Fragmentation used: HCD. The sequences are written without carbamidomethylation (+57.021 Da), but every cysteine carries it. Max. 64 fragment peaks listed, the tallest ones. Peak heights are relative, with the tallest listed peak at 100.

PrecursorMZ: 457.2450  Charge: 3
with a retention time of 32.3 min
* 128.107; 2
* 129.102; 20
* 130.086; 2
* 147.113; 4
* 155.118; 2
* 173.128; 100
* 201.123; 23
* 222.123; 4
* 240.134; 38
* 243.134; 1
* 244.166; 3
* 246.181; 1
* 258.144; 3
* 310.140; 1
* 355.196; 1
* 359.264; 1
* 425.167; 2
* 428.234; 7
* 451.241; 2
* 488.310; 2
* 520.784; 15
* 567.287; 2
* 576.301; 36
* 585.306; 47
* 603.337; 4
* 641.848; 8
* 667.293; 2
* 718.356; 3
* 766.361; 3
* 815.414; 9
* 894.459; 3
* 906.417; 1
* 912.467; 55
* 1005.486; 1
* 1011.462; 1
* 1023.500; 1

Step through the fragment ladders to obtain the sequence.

At charge 3+, a precursor m/z of 457.2450 gives a neutral mass of 1368.713 Da.

y series, reading in from the C-terminus, initial value water plus a proton (19.018):
y1 147.113: +128.095 = K
y2 246.181: +99.068 = V
y3 359.264: +113.083 = L/I
y4 488.310: +129.046 = E
y5 603.337: +115.027 = D
y6 718.356: +115.019 = D
y7 815.414: +97.058 = P
y8 912.467: +97.053 = P
The whole peptide (MH+) lies 457.25 above the last y ion, matching a gap, left open

Reading the b ions from the N-terminus, with a proton (1.007) as the start:
b2 201.123: +200.116 = a mass that would fit L/I + S, or T + V
b? 1011.462: +810.339 = a gap, left open
From the last b ion up to MH+ less water: 340.25 = a gap, left open

Joining the ladders at b 201.123 and y 912.467: 257.14 = a mass that would fit E + K, or R + T

That gives {200.116}{257.14}PPDDELVK; these steps do not settle the rest. L stands for leucine or isoleucine, which have the same mass.

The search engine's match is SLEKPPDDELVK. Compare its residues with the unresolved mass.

SL weighs 200.116, for the gap of 200.116.
EK weighs 257.138, for the gap of 257.14.
Its calculated mass is 1368.714 Da, and the precursor gives 1368.713.

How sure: 99%
Annotation: 147.113 y1, 246.181 y2, 359.264 y3, 488.310 y4, 603.337 y5, 718.356 y6, 815.414 y7, 912.467 y8, 520.784 y9^2, 585.306 y10^2, 641.848 y11^2, 428.234 y11^3, 201.123 b2, 1011.462 b9, 129.102 y1-H2O, 130.086 y1-NH3, 894.459 y8-H2O, 576.301 y10-H2O^2, 173.128 a2, 451.241 p-H2O^3, 240.134 internal-EK-H2O, 243.134 internal-LE, 258.144 internal-EK, 310.140 internal-PPD, 355.196 internal-EKP, 425.167 internal-PPDD, 667.293 internal-PPDDEL